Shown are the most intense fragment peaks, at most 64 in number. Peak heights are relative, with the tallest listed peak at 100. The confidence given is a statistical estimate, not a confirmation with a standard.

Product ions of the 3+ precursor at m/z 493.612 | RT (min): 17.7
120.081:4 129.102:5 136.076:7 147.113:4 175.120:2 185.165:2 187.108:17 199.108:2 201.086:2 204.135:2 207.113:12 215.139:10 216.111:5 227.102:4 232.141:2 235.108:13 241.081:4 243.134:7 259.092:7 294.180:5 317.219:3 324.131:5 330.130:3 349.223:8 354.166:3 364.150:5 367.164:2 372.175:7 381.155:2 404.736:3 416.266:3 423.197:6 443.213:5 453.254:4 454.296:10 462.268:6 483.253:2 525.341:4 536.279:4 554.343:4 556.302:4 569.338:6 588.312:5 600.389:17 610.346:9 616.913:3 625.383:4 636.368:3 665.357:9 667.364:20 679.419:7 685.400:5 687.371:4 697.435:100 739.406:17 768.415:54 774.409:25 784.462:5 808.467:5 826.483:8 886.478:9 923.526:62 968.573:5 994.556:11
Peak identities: y1 at 147.113, y5 at 600.389, y6 at 697.435, y6(2+) at 349.223, y7 at 826.483, y8 at 923.526, y8(2+) at 462.268, y9 at 994.556, b2 at 243.134, b3 at 372.175, b5 at 556.302, y1-18 at 129.102, y6-18 at 679.419, y7-18 at 808.467, y7-18(2+) at 404.736, y11-17(2+) at 610.346, b3-18 at 354.166, a2 at 215.139, int(PE-28) at 199.108, int(PE) at 227.102, int(EE-18) at 241.081, int(EE) at 259.092, int(EEIA) at 443.213
Best match: LEEIAPEPSLRPK
Probability: 99%
Mods: none; Elemental formula: C66H111N17O21; Calculated mass: 1477.8140 Da; Cleavages seen: 8 of 12; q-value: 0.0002; Protein: GST C-terminal domain-containing protein (PPAR00522_LOCUS1047, A0A7S0UPD7); Protein positions: 119-131; Precursor neutral mass: 1477.814 Da

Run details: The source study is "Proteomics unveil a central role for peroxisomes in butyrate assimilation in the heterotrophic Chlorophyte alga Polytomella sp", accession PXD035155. The analysed material came from Polytomella sp. SAG 198.80. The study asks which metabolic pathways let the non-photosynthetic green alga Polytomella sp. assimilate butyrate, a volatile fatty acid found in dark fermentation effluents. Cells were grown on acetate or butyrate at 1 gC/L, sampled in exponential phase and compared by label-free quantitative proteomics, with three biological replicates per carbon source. Sample conditions: strain: SAG 198.80; material: cells; medium: HBP medium with butyrate (1 gC/L); time: exponential growth phase. Enzyme used for proteolysis: trypsin. Instrument = Q Exactive HF.